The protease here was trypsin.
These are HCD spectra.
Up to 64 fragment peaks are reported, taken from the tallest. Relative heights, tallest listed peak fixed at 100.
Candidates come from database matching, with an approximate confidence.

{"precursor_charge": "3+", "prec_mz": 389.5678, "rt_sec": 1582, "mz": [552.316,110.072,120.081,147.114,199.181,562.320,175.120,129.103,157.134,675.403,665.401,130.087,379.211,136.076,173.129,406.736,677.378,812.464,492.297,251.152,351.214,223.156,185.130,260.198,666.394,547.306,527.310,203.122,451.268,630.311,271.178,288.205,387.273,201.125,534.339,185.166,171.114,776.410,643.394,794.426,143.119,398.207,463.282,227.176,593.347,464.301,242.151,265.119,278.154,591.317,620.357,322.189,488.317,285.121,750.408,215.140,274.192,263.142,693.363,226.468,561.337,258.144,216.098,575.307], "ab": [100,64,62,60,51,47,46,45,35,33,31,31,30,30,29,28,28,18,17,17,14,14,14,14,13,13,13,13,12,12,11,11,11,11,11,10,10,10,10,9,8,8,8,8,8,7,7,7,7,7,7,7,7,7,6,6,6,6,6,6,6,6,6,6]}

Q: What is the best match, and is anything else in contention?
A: LGALHISGGTIK
ID confidence: very strong

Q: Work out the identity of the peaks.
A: 110.072: Imm-H, 129.103: y1-H2O, 130.087: y1-NH3, 143.119: a2, 147.114: y1, 171.114: b2, 201.125: y4-NH3^2+, 216.098: int GGT, 242.151: b3, 258.144: int ISG, 260.198: y2, 322.189: int ALH, 379.211: int GALH, 406.736: y8^2+, 451.268: int LHIS, 463.282: y9^2+, 464.301: a5, 492.297: b5, 527.310: y11^2+, 562.320: y6, 675.403: y7, 812.464: y8

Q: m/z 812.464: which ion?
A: m/z 812.464 corresponds to y8, i.e. the last 8 residues (HISGGTIK), charge 1+.

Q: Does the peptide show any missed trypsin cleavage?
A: There are none.

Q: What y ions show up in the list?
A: y1, y2, y6, y7, y8, y9 and y11.